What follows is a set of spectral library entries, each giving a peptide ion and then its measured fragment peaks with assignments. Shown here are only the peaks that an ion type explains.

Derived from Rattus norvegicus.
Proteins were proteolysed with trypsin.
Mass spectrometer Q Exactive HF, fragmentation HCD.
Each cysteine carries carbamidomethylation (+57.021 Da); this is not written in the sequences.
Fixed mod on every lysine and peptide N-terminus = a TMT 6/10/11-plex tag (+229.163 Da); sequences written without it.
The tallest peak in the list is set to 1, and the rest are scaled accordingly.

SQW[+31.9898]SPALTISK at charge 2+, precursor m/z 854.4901
1332.674/0.08 b10
1246.677/0.09 y9-NH3
1245.678/0.08 b9
1132.588/0.10 b8
1045.646/0.10 y8
1031.538/0.08 b7
958.616/0.21 y7
918.458/0.08 b6
845.469/0.43 parent-H2O^2
750.360/0.18 b4
722.371/0.07 a4
677.445/0.13 y4
663.325/0.11 b3
576.391/0.09 y3
463.307/0.24 y2
445.258/0.06 b2
376.276/0.47 y1
317.204/0.11 b1
230.170/1.00 whole tag
101.072/0.06 immonium Q
Conf.: fairly confident, 90%